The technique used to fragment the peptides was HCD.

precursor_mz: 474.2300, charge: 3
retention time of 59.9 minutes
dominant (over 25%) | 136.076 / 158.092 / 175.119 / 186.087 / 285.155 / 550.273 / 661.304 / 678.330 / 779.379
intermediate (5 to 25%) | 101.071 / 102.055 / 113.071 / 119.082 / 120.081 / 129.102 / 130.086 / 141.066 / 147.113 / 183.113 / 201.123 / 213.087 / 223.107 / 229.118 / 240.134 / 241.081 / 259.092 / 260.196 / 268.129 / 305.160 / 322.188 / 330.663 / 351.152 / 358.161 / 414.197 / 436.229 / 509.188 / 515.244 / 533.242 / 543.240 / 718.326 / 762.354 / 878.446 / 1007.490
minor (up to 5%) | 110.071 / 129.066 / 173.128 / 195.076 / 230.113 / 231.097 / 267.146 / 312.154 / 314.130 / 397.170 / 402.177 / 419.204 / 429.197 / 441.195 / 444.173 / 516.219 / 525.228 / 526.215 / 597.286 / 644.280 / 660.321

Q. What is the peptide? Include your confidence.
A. {"NAVEEVTQNNFR": "99%"}

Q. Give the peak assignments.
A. 101.071 -> imm Q | 102.055 -> imm E | 120.081 -> imm F | 158.092 -> a2 | 173.128 -> internal-VT-CO | 175.119 -> y1 | 183.113 -> internal-VT-H2O | 186.087 -> b2 | 201.123 -> internal-VT | 229.118 -> internal-VE | 230.113 -> internal-TQ | 231.097 -> internal-EE-CO | 241.081 -> internal-EE-H2O | 259.092 -> internal-EE | 267.146 -> b3-H2O | 268.129 -> b3-NH3 | 285.155 -> b3 | 305.160 -> y2-NH3 | 322.188 -> y2 | 358.161 -> internal-VEE | 397.170 -> b4-NH3 | 414.197 -> b4 | 419.204 -> y3-NH3 | 429.197 -> internal-AVEE | 436.229 -> y3 | 515.244 -> a5 | 525.228 -> b5-H2O | 526.215 -> b5-NH3 | 533.242 -> y4-NH3 | 543.240 -> b5 | 550.273 -> y4 | 661.304 -> y5-NH3 | 678.330 -> y5 | 762.354 -> y6-NH3 | 779.379 -> y6 | 878.446 -> y7 | 1007.490 -> y8

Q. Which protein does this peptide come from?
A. Inter-alpha-trypsin inhibitor heavy chain H4 (ITIH4, Q14624), residues 472 to 483.

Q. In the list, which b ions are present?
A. b2, b3, b4 and b5.

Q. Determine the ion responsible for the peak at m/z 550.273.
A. The peak at m/z 550.273 belongs to y4, i.e. the last 4 residues (NNFR), charge 1+.

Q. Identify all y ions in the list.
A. y1, y2, y3, y4, y5, y6, y7 and y8.